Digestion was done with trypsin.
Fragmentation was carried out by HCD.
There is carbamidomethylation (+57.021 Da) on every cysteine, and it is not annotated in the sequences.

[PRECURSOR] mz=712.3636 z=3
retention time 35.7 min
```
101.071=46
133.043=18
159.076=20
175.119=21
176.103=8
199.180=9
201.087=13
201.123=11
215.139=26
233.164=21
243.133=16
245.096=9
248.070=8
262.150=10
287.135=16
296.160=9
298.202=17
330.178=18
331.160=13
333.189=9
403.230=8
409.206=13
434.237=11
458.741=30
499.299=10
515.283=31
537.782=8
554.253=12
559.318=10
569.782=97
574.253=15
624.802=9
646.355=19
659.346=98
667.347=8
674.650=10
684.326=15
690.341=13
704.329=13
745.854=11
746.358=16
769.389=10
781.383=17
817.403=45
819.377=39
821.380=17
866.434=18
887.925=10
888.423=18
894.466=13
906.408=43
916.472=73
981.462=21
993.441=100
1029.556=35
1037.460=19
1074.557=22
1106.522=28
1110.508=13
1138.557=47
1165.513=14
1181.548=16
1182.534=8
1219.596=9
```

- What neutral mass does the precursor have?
  With 1.00728 as the proton mass, (m/z − 1.00728) × 3 = 2134.069 Da.

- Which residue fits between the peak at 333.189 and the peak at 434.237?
  A residue mass of 101.048, that of threonine (T), matches the observed gap of 101.048.

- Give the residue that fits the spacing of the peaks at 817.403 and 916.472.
  It works out to 99.069, which fits valine (V) (residue mass 99.068).

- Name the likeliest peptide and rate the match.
  ASGKESSGLVLLSSCPQTASR
Conf.: confident, 99%

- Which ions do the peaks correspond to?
  101.071 -> imm. Q; 133.043 -> imm. C(cam); 159.076 -> b2; 175.119 -> y1; 201.123 -> internal LS; 248.070 -> internal SC; 262.150 -> y2; 330.178 -> y6^2+; 333.189 -> y3; 409.206 -> b9^2+; 434.237 -> y4; 458.741 -> b10^2+; 515.283 -> b11^2+; 659.346 -> y6; 817.403 -> b9; 819.377 -> y7; 906.408 -> y8; 916.472 -> b10; 993.441 -> y9; 1029.556 -> b11; 1106.522 -> y10

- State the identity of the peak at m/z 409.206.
  That peak, m/z 409.206, is b9^2+: the first 9 residues (ASGKESSGL), charge 2+.

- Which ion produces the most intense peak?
  The ion y9 gives the peak at m/z 993.441; it corresponds to the last 9 residues (SSCPQTASR), charge 1+.

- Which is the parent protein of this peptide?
  Mitochondrial mRNA pseudouridine synthase RPUSD3 (RPUSD3, Q6P087), residues 133 to 153.

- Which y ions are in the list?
  y1, y2, y3, y4, y6, y7, y8, y9 and y10.